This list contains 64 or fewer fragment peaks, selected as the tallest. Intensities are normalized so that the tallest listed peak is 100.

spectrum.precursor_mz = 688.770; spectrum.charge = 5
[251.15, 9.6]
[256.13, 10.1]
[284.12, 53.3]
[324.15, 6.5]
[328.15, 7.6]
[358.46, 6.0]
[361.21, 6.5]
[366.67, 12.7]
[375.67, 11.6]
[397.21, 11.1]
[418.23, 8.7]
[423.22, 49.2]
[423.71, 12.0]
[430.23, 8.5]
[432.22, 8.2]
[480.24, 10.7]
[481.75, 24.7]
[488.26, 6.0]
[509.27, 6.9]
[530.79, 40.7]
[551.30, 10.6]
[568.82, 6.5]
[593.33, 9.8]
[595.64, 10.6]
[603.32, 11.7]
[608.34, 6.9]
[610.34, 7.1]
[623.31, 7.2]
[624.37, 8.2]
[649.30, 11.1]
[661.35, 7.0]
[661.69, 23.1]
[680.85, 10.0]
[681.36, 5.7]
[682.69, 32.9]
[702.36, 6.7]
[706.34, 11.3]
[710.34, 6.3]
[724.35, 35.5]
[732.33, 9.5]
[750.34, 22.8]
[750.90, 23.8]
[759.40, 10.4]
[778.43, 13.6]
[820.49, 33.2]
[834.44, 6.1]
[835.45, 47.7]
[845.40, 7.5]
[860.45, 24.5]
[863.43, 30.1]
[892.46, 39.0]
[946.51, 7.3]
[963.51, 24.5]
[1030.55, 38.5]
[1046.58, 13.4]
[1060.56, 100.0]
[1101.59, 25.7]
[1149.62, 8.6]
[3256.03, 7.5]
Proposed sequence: VLGKPEPVPEPVAETLPGEPETLPQGPANAHLR (prob. 90%)
Chemical formula: C154H247N41O48
Monoisotopic mass: 3438.8147 Da
Matched intensity: 44%
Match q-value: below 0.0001
Protein match: Protein AATF (Aatf, Q9JKX4)
Precursor neutral mass: 3438.814 Da
Peaks accounted for: y5 = 610.34, y7 = 778.43, y8 = 835.45, y8++ = 418.23, y9 = 963.51, y10 = 1060.56, y10++ = 530.79, y13++ = 702.36, y14++ = 750.90, y17++ = 892.46, b6 = 624.37, b7++ = 361.21, b8 = 820.49, b10 = 1046.58, int. PGE = 284.12, int. PEP = 324.15, int. PET = 328.15, int. EPVA = 397.21

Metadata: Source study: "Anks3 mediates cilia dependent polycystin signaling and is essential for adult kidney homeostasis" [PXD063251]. Organism of origin: Mus musculus. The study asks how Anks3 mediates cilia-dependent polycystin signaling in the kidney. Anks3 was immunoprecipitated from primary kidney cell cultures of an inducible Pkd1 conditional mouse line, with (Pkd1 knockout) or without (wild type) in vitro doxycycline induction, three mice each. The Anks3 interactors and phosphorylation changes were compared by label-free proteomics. Sample details: strain: Pkd1 flox/flox; Pax8rtTA; TetOCre; material: primary kidney cell culture; extract: anti-Anks3 immunoprecipitate, 75 kDa gel band. Proteins were proteolysed with trypsin. Analysis was carried out on Q Exactive Plus.